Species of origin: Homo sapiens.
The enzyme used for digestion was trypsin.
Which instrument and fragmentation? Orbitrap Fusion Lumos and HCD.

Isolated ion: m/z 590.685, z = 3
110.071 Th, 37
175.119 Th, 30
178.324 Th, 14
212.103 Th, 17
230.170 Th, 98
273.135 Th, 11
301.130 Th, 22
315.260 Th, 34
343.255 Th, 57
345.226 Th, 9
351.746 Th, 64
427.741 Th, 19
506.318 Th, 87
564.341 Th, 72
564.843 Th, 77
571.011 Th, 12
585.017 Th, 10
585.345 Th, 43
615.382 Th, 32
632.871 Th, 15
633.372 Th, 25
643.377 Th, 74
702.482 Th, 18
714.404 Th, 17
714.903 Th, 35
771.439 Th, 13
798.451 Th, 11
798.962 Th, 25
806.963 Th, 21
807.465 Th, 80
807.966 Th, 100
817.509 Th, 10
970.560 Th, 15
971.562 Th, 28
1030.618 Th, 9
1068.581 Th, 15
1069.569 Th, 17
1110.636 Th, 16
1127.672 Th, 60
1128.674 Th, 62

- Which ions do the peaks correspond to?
  175.12 (y1+); 345.23 (y3+); 702.48 (y4+); 351.75 (y4++); 817.51 (y5+); 1030.62 (y7+); 1127.67 (y8+); 564.34 (y8++); 632.87 (y9++); 714.40 (y10++); 343.26 (b1+); 506.32 (b2+); 643.38 (b3+); 427.74 (b5++); 315.26 (a1+); 615.38 (a3+); 212.10 (int. PN); 273.14 (int. YH-CO); 301.13 (int. YH); 110.07 (Imm-H); 230.17 (cleaved tag); 564.84 (y8++ isotope); 1128.67 (y8+ isotope)

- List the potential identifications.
  [TMT6plex]-IYHPNVDK[TMT6plex]LGR
Confidence: 0.99